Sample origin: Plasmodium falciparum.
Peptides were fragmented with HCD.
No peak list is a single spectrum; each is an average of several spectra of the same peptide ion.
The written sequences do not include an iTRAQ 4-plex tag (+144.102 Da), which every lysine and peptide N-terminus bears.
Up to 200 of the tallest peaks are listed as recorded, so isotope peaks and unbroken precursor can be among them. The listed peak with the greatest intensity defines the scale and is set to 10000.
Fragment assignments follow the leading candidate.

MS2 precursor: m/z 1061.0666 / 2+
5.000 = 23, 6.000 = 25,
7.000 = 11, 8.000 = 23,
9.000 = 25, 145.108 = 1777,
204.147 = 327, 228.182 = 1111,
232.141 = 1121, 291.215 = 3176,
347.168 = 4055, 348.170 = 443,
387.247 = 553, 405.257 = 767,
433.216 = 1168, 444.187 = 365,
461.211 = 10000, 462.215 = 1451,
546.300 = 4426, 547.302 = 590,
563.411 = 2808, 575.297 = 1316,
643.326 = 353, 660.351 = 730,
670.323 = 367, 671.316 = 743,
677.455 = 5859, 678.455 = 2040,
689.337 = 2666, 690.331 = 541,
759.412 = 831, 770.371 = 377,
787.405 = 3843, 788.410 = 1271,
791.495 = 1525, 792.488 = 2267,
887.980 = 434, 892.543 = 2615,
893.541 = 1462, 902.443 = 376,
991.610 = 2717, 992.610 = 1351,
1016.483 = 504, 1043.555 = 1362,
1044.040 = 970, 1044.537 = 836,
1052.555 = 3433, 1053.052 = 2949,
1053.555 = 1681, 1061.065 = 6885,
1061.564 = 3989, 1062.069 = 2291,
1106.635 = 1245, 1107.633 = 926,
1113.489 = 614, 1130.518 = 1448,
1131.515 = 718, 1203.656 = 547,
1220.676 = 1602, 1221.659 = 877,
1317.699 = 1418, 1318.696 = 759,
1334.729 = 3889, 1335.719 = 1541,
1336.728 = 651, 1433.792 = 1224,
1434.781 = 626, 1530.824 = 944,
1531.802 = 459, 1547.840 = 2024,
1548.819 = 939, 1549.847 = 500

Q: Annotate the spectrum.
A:
291.215: y1
563.411: y2
677.455: y3
791.495: y4
892.543: y5
991.610: y6
1106.635: y7
1220.676: y8
1334.729: y9
1433.792: y10
1547.840: y11
887.980: y13(2+)
232.141: b1
347.168: b2
461.211: b3
787.405: b6
1130.518: b9
1203.656: y8-NH3
1317.699: y9-NH3
1530.824: y11-NH3
444.187: b3-NH3
670.323: b5-H2O
671.316: b5-NH3
770.371: b6-NH3
1113.489: b9-NH3
204.147: a1
433.216: a3
759.412: a6
1052.555: precursor-NH3(2+)
1061.065: precursor(2+)
387.247: int(NK)
145.108: tag ion
348.170: b2 M+1
462.215: b3 M+1
678.455: y3 M+1
788.410: b6 M+1
893.541: y5 M+1
992.610: y6 M+1
1053.052: precursor-NH3(2+) M+1
1053.555: precursor-NH3(2+) M+2
1061.564: precursor(2+) M+1
1062.069: precursor(2+) M+2
1107.633: y7 M+1
1131.515: b9 M+1
1318.696: y9-NH3 M+1
1335.719: y9 M+1
1336.728: y9 M+2
1434.781: y10 M+1
1548.819: y11 M+1
1549.847: y11 M+2

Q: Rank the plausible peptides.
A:
1. SDNINVNNDVTNNKK	0.99

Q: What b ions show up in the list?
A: b1, b2, b3, b6 and b9.

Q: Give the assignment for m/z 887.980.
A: Ion y13(2+) is the peak at m/z 887.980: the last 13 residues (NINVNNDVTNNKK), charge 2+.